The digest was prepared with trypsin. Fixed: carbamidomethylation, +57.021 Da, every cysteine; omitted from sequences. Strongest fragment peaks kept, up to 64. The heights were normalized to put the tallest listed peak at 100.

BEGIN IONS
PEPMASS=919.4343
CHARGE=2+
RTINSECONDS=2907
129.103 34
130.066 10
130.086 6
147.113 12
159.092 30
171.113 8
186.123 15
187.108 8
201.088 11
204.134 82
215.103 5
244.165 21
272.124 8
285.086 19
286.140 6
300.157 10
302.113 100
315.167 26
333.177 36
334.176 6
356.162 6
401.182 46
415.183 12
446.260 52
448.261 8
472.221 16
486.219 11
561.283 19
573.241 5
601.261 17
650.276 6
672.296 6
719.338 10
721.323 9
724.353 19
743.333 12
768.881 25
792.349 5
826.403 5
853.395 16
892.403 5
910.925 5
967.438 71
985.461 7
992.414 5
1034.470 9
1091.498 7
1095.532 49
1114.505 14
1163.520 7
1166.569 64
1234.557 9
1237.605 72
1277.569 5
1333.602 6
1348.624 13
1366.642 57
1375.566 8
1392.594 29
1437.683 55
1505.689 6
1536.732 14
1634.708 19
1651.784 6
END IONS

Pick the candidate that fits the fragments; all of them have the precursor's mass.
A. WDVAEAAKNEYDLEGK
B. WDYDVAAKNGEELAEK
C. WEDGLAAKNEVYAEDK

Candidate A.

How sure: 99%
Fragment matches: 147.113 -> y1, 204.134 -> y2, 333.177 -> y3, 446.260 -> y4, 561.283 -> y5, 724.353 -> y6, 853.395 -> y7, 967.438 -> y8, 1095.532 -> y9, 1166.569 -> y10, 1237.605 -> y11, 1366.642 -> y12, 1437.683 -> y13, 719.338 -> y13++, 1536.732 -> y14, 768.881 -> y14++, 1651.784 -> y15, 826.403 -> y15++, 302.113 -> b2, 401.182 -> b3, 472.221 -> b4, 601.261 -> b5, 672.296 -> b6, 743.333 -> b7, 985.461 -> b9, 1114.505 -> b10, 1277.569 -> b11, 1392.594 -> b12, 1505.689 -> b13, 1634.708 -> b14, 129.103 -> y1-H2O, 130.086 -> y1-NH3, 186.123 -> y2-H2O, 187.108 -> y2-NH3, 315.167 -> y3-H2O, 1348.624 -> y12-H2O, 1375.566 -> b12-NH3, 910.925 -> precursor-NH3++, 171.113 -> int VA, 201.088 -> int AE, 215.103 -> int DV, 272.124 -> int AEA, 286.140 -> int DVA, 300.157 -> int VAE, 415.183 -> int DVAE, 159.092 -> immonium W